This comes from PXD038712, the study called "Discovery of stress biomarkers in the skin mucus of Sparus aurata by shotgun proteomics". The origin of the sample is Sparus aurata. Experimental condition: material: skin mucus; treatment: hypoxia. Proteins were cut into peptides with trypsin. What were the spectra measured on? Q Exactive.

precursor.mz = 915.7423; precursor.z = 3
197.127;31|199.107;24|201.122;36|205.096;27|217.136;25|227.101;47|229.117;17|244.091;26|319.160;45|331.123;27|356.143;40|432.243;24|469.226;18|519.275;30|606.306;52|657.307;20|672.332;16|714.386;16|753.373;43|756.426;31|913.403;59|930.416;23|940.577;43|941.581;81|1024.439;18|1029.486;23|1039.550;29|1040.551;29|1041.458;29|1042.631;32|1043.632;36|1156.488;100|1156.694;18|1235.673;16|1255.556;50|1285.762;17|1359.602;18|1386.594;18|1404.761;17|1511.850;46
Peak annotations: 201.122 int. SL | 229.117 int. EV | 244.091 int. DQ | 319.160 y3 | 331.123 int. SDQ | 432.243 y4 | 519.275 y5 | 606.306 y6 | 657.307 int. PSTLEE | 672.332 b6 | 753.373 y7 | 913.403 y8 | 930.416 b8 | 1024.439 y9-NH3 | 1029.486 b9 | 1041.458 y9 | 1156.488 y10 | 1255.556 y11 | 1359.602 b12 | 1386.594 y12
Leading candidate: WSPSTLEEVSDQMVDQC[Carbamidomethyl]FSSLGDK, 99%
Modified residues: carbamidomethylation on C17; Formula: C116H177N29O44S2; Matched intensity: 52%; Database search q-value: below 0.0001; From protein: 3-hydroxyisobutyryl-CoA hydrolase (HIBCH, A0A671U7J7); Protein positions: 341-364; Taxon: Sparus aurata; Precursor neutral mass: 2744.205 Da